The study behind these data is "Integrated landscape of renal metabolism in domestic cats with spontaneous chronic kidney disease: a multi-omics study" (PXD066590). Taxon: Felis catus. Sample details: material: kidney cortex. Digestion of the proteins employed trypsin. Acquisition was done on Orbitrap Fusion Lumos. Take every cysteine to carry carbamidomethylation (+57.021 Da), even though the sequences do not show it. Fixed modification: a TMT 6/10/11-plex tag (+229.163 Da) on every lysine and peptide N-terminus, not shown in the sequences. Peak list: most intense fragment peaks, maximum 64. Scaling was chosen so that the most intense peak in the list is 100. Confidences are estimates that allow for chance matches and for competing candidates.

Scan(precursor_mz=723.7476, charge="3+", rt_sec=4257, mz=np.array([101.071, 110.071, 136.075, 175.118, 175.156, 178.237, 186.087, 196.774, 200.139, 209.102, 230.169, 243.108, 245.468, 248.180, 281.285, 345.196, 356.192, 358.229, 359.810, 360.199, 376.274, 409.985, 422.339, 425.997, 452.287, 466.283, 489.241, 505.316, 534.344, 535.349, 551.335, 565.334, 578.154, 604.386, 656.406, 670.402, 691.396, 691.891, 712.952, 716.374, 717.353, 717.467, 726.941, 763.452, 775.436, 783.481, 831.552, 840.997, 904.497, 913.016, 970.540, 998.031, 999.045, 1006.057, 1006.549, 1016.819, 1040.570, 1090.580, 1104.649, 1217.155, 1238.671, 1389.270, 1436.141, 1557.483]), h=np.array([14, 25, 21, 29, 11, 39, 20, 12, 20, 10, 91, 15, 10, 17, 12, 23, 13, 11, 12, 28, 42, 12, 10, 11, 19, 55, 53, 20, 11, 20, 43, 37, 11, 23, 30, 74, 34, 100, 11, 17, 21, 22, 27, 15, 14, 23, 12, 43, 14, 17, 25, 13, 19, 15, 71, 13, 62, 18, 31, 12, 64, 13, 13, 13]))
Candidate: DQTKPTPLILDEQGR, very high
Modifications: only the fixed ones
Theoretical neutral mass: 2168.2207 Da
Mass error: +0.1 ppm
Intensity explained: 41%
Cleavages seen: 9 of 14
Source protein: U4/U6 small nuclear ribonucleoprotein Prp3 (PRPF3, A0ABI7Y777)
Protein's organism: Felis catus
Annotated peaks:
230.17,tag ion
670.40,b8++
1238.67,y11
1040.57,y9
466.28,b4++
489.24,y4
841.00,b11++
565.33,b6++
175.12,y1
360.20,y3
726.94,b9++
345.20,b1
783.48,b10++
717.35,y6
913.02,y14++
101.07,imm(Q)
904.50,y14-NH3++